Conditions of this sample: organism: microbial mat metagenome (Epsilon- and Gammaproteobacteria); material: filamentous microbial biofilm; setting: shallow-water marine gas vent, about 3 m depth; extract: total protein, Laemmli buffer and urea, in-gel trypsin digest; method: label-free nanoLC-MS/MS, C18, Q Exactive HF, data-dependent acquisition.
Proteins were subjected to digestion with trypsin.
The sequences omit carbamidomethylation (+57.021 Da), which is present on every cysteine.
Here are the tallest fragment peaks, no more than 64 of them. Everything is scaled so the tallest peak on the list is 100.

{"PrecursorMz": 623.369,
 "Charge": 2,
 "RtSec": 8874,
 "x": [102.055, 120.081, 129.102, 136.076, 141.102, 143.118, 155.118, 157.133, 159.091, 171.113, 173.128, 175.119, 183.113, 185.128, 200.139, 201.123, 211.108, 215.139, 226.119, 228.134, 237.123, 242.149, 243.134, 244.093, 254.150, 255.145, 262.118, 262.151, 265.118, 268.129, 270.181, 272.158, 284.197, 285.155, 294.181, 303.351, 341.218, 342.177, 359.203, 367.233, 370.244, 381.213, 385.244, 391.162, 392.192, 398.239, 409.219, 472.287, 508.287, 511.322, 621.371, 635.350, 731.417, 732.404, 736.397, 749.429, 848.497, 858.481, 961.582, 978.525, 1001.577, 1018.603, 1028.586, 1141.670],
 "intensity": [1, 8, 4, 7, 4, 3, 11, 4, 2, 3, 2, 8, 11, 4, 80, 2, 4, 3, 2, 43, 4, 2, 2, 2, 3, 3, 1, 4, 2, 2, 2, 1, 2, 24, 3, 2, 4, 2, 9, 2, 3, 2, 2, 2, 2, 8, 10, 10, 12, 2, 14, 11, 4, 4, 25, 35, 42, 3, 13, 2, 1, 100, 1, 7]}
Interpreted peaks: {"175.119": "y1 +R", "262.151": "y2 +S", "409.219": "y3 +F", "508.287": "y4 +V", "621.371": "y5 +L", "749.429": "y6 +Q", "848.497": "y7 +V", "961.582": "y8 +L", "1018.603": "y9 +G", "228.134": "b2 +NI", "285.155": "b3 +G", "398.239": "b4 +L", "392.192": "y3-NH3", "731.417": "y6-H2O", "732.404": "y6-NH3", "472.287": "y8-H2O^2", "1001.577": "y9-NH3", "211.108": "b2-NH3", "268.129": "b3-NH3", "381.213": "b4-NH3", "200.139": "a2", "370.244": "a4", "143.118": "internal-IG-CO", "171.113": "internal-IG", "242.149": "internal-QL", "270.181": "internal-GLV", "284.197": "internal-IGL", "341.218": "internal-LVQ", "120.081": "Imm-F"}
Proposed sequence: NIGLVQLVFSR, almost certain
Modified residues: none
Elemental formula: C57H96N16O15
Intensity explained: 75%
Cleavages seen: 9 of 10
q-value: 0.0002